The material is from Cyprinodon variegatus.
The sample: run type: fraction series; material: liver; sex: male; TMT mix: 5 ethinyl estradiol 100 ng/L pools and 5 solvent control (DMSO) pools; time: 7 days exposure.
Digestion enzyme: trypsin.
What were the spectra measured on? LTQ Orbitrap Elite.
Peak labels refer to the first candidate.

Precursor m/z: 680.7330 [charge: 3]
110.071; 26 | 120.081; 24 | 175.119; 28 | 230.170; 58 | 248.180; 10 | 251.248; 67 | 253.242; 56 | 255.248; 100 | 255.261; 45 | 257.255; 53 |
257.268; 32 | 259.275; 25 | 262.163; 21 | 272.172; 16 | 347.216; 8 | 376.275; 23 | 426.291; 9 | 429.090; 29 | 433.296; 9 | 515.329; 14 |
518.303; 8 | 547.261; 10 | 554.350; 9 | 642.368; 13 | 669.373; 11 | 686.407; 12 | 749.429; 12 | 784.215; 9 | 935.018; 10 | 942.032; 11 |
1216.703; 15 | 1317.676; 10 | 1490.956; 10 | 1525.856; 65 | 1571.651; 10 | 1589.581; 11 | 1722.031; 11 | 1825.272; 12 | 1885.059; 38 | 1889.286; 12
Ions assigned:
mz,ion
175.119,y(1)
515.329,y(4)
686.407,y(11)²⁺
426.291,b(2)
554.350,b(3)
669.373,b(4)
642.368,b(9)²⁺
1525.856,b(11)
120.081,imm F
230.170,whole tag
Possible sequences:
- [+229.1629]-PVQDRPTLFLEVIQR (75%)